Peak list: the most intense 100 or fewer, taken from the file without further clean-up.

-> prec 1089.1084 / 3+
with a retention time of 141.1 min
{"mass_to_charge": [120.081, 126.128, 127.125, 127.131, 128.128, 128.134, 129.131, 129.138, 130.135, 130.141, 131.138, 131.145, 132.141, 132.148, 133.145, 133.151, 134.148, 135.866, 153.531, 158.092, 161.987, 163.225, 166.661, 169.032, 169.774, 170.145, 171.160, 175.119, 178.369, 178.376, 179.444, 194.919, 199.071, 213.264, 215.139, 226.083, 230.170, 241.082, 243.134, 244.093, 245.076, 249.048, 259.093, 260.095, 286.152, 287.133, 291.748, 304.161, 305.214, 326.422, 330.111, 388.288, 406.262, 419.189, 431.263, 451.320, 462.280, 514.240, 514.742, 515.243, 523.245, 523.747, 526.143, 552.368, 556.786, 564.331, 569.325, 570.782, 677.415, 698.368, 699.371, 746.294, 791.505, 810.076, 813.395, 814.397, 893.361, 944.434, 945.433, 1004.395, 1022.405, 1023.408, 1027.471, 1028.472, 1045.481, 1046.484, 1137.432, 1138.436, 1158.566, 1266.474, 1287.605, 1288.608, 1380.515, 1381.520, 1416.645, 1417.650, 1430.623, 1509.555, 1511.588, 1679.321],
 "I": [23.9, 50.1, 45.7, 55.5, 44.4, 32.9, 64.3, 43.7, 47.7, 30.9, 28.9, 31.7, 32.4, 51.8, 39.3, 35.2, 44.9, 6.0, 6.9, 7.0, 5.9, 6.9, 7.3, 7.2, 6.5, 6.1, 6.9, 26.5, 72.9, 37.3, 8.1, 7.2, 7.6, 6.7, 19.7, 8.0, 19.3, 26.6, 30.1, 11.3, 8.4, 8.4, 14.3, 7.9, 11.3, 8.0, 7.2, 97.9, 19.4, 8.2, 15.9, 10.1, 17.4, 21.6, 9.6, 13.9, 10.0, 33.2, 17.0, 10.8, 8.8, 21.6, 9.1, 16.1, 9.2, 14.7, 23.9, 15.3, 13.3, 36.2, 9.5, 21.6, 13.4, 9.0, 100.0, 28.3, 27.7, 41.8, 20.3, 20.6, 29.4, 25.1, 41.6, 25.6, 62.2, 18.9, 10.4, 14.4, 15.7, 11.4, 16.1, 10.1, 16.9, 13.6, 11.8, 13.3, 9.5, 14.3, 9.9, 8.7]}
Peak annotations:
m/z 175.119: y1 +R
m/z 304.161: y2 +E
m/z 419.189: y3 +D
m/z 406.262: b1 +(tmtpro)-T
m/z 569.325: b2 +Y
m/z 698.368: b3 +E
m/z 813.395: b4 +D
m/z 944.434: b5 +M
m/z 1045.481: b6 +T
m/z 1158.566: b7 +L
m/z 1287.605: b8 +E
m/z 1416.645: b9 +E
m/z 158.092: y1-NH3
m/z 286.152: y2-H2O
m/z 287.133: y2-NH3
m/z 746.294: y6-H3PO4
m/z 893.361: y7-H3PO4
m/z 1022.405: y8-H3PO4
m/z 1137.432: y9-H3PO4
m/z 1266.474: y10-H3PO4
m/z 1380.515: y11-H3PO4
m/z 1509.555: y12-H3PO4
m/z 1027.471: b6-H2O
m/z 215.139: internal-TL
m/z 226.083: internal-EN-H2O
m/z 241.082: internal-EE-H2O
m/z 243.134: internal-LE
m/z 244.093: internal-EN
m/z 245.076: internal-ED
m/z 259.093: internal-EE
m/z 120.081: imm F
m/z 305.214: cleaved tag
m/z 126.128: tag reporter
m/z 127.125: tag reporter
m/z 127.131: tag reporter
m/z 128.128: tag reporter
m/z 128.134: tag reporter
m/z 129.131: tag reporter
m/z 129.138: tag reporter
m/z 130.135: tag reporter
m/z 130.141: tag reporter
m/z 131.138: tag reporter
m/z 131.145: tag reporter
m/z 132.141: tag reporter
m/z 132.148: tag reporter
m/z 133.145: tag reporter
m/z 133.151: tag reporter
m/z 134.148: tag reporter
m/z 699.371: b3 iso1
m/z 814.397: b4 iso1
m/z 945.433: b5 iso1
m/z 1023.408: y8-H3PO4 iso1
m/z 1028.472: b6-H2O iso1
m/z 1046.484: b6 iso1
m/z 1138.436: y9-H3PO4 iso1
m/z 1288.608: b8 iso1
m/z 1381.520: y11-H3PO4 iso1
m/z 1417.650: b9 iso1
Best match: (tmtpro)-TYEDMTLEELEENEDEFS(ph)EEDER (prob. 99%)
Chemical formula: C126[13C]7H199N28[15N]2O61PS; Calculated mass: 3264.3026 Da; Mass error: +0.2 ppm; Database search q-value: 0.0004; Protein: Phosducin-like protein 3 (Pdcl3, Q8BVF2); Position in protein: 48-70; Neutral mass: 3264.303 Da

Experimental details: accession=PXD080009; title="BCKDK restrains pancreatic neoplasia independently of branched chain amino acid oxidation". Sample from Mus musculus. Sample details: material: pancreas tissue; extract: phosphopeptide enrichment (Fe-NTA). Protease used: trypsin. MS/MS on Orbitrap Fusion Lumos, fragmentation by HCD.